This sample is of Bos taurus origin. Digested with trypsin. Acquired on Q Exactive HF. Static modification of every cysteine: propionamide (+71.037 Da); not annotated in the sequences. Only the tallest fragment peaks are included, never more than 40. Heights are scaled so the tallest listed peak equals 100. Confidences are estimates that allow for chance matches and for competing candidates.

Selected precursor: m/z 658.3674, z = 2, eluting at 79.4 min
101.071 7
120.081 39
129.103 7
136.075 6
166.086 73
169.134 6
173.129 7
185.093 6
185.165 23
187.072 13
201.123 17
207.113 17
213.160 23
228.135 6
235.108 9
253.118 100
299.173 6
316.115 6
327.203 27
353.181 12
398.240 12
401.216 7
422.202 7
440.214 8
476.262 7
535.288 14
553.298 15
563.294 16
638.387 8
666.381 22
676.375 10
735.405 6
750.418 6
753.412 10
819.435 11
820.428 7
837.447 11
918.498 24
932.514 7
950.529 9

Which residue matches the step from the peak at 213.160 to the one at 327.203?
That is a gap of 114.043, so it matches asparagine (N) (residue mass 114.043).

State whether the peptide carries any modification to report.
Nope.

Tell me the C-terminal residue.
Phenylalanine, symbol F.

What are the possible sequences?
VLNAPPGTSLISF, 99%

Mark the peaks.
120.08 = immonium F, 166.09 = y1, 173.13 = internal SL-CO, 185.17 = a2, 201.12 = internal SL, 213.16 = b2, 228.14 = internal LN, 235.11 = y2-H2O, 253.12 = y2, 299.17 = internal LNA, 327.20 = b3, 353.18 = internal PPGT, 398.24 = b4, 440.21 = internal PPGTS, 553.30 = internal PPGTSL, 750.42 = b8, 819.44 = b9-H2O, 820.43 = b9-NH3, 837.45 = b9, 918.50 = y9, 932.51 = b10-H2O, 950.53 = b10

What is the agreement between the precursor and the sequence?
Using the theoretical m/z of 658.3665, one obtains an error of +1.4 ppm.

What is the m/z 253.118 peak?
Peak at m/z 253.118, assigned y2: the last 2 residues (SF), charge 1+.

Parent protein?
Alanine--glyoxylate aminotransferase (AGXT, A7MBF1), residues 232 to 244.